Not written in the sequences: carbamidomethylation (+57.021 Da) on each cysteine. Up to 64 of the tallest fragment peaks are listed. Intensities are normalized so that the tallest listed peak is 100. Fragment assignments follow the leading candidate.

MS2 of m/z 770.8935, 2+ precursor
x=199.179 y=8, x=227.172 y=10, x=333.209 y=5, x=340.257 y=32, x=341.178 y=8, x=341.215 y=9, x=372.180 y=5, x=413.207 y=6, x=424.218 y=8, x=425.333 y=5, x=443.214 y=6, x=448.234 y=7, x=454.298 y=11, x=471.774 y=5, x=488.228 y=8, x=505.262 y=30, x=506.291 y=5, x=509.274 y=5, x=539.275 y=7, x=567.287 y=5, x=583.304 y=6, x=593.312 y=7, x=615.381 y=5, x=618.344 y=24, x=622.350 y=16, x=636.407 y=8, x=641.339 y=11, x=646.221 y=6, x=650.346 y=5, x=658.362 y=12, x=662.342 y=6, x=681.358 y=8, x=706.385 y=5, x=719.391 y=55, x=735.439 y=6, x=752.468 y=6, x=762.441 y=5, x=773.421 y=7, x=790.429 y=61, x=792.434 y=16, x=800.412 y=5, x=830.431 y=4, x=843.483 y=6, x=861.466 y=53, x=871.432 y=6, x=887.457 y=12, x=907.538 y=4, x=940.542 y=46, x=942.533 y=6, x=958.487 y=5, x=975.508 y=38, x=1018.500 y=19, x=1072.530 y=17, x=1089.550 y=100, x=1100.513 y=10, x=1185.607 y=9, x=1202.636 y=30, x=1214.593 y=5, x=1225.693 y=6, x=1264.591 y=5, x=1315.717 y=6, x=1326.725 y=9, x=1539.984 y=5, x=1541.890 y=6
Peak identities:
- 1018.500: y9
- 887.457: y8
- 424.218: b3
- 1264.591: b11-NH3
- 830.431: y7
Peptide matches:
1. FLYVMGNNNDLIK - fairly confident
Modified residues: none
Chemical formula: C70H109N17O20S
Calculated mass: 1539.7755 Da
Precursor mass error: -2.0 ppm
Share of listed intensity explained: 6%
From protein: long-chain-fatty-acid--CoA ligase (Acsbg3, Q08EE8)
Residues: 540-552
Species: Mus musculus
Residues the ladder does not order: F1-Y3, N7-K13

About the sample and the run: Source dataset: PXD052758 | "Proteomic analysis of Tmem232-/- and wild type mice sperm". Sampled organism(s): Mus musculus. Conditions of this sample: material: sperm from caudal epididymis; time: 8 weeks old; multiplexed genotypes: Tmem232 knockout and wild type. Peptides were generated by digestion with trypsin. Measured on timsTOF Pro. Multiply charged fragments may be listed at their singly charged m/z, since the data were charge-deconvoluted.